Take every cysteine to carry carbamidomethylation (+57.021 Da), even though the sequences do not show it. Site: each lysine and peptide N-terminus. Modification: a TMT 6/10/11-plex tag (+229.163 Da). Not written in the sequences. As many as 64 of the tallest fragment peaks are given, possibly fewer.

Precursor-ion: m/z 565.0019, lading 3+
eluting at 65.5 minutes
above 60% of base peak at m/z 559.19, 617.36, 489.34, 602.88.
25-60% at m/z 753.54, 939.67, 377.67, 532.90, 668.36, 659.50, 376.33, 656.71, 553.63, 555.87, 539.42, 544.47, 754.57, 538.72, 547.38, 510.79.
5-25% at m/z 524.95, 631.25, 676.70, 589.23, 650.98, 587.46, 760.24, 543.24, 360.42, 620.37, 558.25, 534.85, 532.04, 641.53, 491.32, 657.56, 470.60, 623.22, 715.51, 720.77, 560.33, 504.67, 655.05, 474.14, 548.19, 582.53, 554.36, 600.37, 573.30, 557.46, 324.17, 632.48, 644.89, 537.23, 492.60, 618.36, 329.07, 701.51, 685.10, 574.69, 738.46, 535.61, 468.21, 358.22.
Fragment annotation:
* 358.22 = b1
* 376.33 = y1
* 470.60 = b6 2+ or y5 2+
* 489.34 = y2
* 534.85 = y6 2+
* 554.36 = b3
* 559.19 = precursor-H2O 3+
* 602.88 = b8 2+
* 617.36 = y3
* 618.36 = y3 M+1
* 659.50 = b9 2+
* 668.36 = y9 2+
* 753.54 = b5
* 939.67 = b6
Proposed peptide: QPVAQWHQLK
Posterior probability: 99%
Mods: only the fixed ones; Chemical formula: C73[13C]8H127N19[15N]2O18; Monoisotopic mass: 1691.9877 Da; Precursor error: -2.3 ppm; Share of listed intensity explained: 40%; Backbone bonds with an ion: 8 of 9; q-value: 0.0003; Protein: Synaptotagmin-7 (SYT7, O43581); Position in protein: 393-402; Taxon: Homo sapiens

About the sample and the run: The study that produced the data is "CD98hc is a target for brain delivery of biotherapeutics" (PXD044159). Biological source: Homo sapiens. The digesting enzyme was trypsin. Note that the data were acquired on Orbitrap Fusion with CID fragmentation. Expect fragment mass errors of up to 0.5 m/z.